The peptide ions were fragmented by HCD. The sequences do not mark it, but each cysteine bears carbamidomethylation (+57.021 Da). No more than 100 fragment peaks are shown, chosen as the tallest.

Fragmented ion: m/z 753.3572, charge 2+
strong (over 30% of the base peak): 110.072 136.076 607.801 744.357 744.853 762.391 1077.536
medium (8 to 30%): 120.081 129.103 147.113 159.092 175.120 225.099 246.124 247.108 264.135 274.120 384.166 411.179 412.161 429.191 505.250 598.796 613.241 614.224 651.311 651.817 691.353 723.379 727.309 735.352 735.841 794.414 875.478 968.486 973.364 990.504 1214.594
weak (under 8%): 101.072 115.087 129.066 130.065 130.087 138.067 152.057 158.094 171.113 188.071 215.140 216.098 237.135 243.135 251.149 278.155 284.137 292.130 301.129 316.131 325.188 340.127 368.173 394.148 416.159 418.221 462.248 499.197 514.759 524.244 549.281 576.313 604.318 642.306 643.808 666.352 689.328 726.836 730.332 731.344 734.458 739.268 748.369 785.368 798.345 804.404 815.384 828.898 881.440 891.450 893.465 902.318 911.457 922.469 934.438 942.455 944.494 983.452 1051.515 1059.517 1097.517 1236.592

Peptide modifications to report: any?
Negative.

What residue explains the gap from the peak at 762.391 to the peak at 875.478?
They sit 113.087 apart, and that matches leucine or isoleucine (L/I) (residue mass 113.084).

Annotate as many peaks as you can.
{"a1": 101.072, "Imm-H": 110.072, "Imm-Y": 136.076, "Imm-W": 159.092, "internal HS": 225.099, "a2": 264.135, "b2-H2O": 274.120, "b2": 292.130, "internal YH": 301.129, "internal HSD": 340.127, "b3-H2O": 411.179, "b3-NH3": 412.161, "y3": 418.221, "b3": 429.191, "b4-NH3": 499.197, "y4": 505.250, "y11-H2O++": 598.796, "y5": 604.318, "y11++": 607.801, "b5-H2O": 613.241, "b5-NH3": 614.224, "b12-H2O++": 642.306, "b12++": 651.311, "b12++ iso1": 651.817, "y12++": 689.328, "y6": 691.353, "b6-NH3": 727.309, "precursor-H2O++": 744.357, "precursor-NH3++": 744.853, "y7": 762.391, "b7-NH3": 798.345, "y8": 875.478, "b9-H2O": 983.452, "y9": 990.504, "y10-H2O": 1059.517, "y10": 1077.536, "y11": 1214.594}

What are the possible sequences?
QYHSDIASVSGRW (confidence 99%)

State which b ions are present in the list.
b2, b3 and b12.

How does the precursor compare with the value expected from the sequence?
The theoretical m/z is 753.3602, which gives an error of -4.0 ppm.